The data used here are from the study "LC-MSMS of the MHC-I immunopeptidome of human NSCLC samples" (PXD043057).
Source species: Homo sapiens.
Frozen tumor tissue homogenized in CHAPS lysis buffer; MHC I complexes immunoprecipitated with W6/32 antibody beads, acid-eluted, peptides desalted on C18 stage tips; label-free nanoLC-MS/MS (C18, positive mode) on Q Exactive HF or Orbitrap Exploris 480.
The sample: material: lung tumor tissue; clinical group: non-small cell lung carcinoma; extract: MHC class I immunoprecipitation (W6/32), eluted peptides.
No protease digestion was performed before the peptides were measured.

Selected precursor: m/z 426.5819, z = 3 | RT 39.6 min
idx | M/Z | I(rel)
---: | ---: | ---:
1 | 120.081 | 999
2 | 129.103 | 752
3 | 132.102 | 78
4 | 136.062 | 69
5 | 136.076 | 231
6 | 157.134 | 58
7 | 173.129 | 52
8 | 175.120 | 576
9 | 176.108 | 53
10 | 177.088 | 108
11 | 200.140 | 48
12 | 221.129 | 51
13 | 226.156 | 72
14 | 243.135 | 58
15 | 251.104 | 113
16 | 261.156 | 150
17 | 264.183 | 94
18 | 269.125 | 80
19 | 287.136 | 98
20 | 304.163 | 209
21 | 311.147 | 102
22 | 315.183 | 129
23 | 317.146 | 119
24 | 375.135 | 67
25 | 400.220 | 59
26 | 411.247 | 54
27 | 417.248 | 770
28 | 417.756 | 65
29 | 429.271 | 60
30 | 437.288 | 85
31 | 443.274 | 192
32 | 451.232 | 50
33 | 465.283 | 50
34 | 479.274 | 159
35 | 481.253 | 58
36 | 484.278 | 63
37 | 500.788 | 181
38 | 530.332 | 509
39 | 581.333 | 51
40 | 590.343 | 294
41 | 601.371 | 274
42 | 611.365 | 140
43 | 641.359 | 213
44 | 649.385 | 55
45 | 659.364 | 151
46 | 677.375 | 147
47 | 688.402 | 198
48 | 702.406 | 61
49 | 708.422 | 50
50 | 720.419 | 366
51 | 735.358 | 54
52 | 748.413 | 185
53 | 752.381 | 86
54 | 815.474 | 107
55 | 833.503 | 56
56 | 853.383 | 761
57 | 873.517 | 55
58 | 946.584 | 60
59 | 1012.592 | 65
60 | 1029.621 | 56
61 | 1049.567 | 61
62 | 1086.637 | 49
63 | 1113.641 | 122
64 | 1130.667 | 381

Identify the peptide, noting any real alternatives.
FTRGKSALLER
Est. probability: 99%
Alternatives: none

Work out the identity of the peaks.
* 120.081 = immonium F
* 175.120 = y1
* 221.129 = a2
* 243.135 = internal LE
* 287.136 = y2-17
* 304.163 = y2
* 400.220 = y3-17
* 417.248 = y3
* 443.274 = internal TRGK
* 530.332 = y4
* 590.343 = b5
* 601.371 = y5
* 649.385 = a6
* 659.364 = b6-18
* 677.375 = b6
* 688.402 = y6
* 720.419 = a7
* 748.413 = b7
* 873.517 = y8
* 1012.592 = y9-17
* 1029.621 = y9
* 1113.641 = y10-17
* 1130.667 = y10

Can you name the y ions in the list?
y1, y2, y3, y4, y5, y6, y8, y9 and y10.

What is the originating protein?
Trafficking protein particle complex subunit 5 (TRAPPC5, Q8IUR0), residues 5 to 15.

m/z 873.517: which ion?
What appears at m/z 873.517 is y8, namely the last 8 residues (GKSALLER), charge 1+.